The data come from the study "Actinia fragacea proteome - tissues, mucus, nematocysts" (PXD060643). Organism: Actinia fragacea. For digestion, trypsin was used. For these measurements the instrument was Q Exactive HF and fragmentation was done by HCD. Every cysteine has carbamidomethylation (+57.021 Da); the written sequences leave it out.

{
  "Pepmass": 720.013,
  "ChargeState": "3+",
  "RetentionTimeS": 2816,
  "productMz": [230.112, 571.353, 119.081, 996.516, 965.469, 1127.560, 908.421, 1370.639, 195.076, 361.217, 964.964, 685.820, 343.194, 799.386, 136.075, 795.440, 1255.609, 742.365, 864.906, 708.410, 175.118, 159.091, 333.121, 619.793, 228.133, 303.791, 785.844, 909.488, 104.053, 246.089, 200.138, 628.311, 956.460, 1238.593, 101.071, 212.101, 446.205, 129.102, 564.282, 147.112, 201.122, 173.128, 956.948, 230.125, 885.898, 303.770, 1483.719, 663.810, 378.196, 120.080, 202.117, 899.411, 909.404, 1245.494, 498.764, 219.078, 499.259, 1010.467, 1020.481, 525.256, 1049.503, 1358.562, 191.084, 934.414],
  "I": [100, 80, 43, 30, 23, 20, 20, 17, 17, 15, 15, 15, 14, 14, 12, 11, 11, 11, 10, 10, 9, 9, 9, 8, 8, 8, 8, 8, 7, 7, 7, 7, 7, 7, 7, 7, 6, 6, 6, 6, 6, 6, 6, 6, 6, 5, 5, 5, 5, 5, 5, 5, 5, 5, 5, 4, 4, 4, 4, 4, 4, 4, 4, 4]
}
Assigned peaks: y1 +R = 175.118, y3 +SV = 361.217, y5 +PI = 571.353, y6 +H = 708.410, y7 +S = 795.440, y8 +N = 909.488, y9 +S = 996.516, y9 2+ = 498.764, y10 +M = 1127.560, y10 2+ = 564.282, y11 +Q = 1255.609, y11 2+ = 628.311, y12 +D = 1370.639, y12 2+ = 685.820, y13 +L = 1483.719, y13 2+ = 742.365, y14 2+ +N = 799.386, y15 2+ +M = 864.906, y16 2+ +S = 908.421, y17 2+ +L = 964.964, b2 +TQ = 230.112, b3 +L = 343.194, b16 2+ = 899.411, y11-NH3 = 1238.593, y11-NH3 2+ = 619.793, y18-NH3 2+ = 1020.481, b2-H2O = 212.101, b17-NH3 2+ = 934.414, a2 = 202.117, int. LS-CO = 173.128, int. SM-CO = 191.084, int. NL-CO = 200.138, int. LS = 201.122, int. SM = 219.078, int. NL = 228.133, int. MN = 246.089, int. SMN = 333.121, int. LSMN = 446.205, imm(Q) = 101.071, imm(M) = 104.053, y17 2+ isotope = 965.469
Peptide call: TQLSMNLDQMSNSHPISVR
Confidence in the match: 99%
Runners-up: none found
Share of listed intensity explained: 76%; Residues the ladder does not order: T1-Q2, P15-I16, S17-V18